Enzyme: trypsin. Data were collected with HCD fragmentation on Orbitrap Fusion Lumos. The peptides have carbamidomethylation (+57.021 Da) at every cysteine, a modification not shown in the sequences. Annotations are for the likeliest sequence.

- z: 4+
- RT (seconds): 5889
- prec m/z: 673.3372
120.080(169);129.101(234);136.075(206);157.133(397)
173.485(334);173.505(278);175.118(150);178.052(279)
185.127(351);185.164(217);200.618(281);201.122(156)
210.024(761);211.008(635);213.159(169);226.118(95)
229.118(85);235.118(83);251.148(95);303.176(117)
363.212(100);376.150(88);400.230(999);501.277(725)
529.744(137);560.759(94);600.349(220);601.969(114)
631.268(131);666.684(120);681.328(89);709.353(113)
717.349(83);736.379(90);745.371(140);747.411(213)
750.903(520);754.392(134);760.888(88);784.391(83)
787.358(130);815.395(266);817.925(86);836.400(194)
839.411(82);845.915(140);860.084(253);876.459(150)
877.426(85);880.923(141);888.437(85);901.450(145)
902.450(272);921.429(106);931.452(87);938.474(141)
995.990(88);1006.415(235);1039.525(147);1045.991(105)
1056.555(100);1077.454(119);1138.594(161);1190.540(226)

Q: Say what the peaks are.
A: y1 (175.118), y3 (303.176), y4 (400.230), y4++ (200.618), y5 (501.277), y6 (600.349), y7 (747.411), y8 (876.459), y9 (1039.525), y10 (1138.594), y13++ (750.903), y16++ (938.474), y17++ (995.990), b2 (185.127), b8 (815.395), b11 (1190.540), b18++ (1045.991), b23+++ (839.411), b10-NH3++ (529.744), a2 (157.133), internal-VT (201.122), internal-PGA (226.118), internal-PH (235.118), internal-PHK (363.212), internal-DPY (376.150), internal-PHKVYE (754.392), imm. F (120.080), imm. Y (136.075)

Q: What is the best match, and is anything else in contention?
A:
1. LAADNSKDPYDPHKVYEFVTPGAR, 99%

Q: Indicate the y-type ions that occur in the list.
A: y1, y3, y4, y5, y6, y7, y8, y9, y10, y13, y16 and y17.

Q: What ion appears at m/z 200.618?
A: At m/z 200.618: y4++, corresponding to the last 4 residues (PGAR), charge 2+.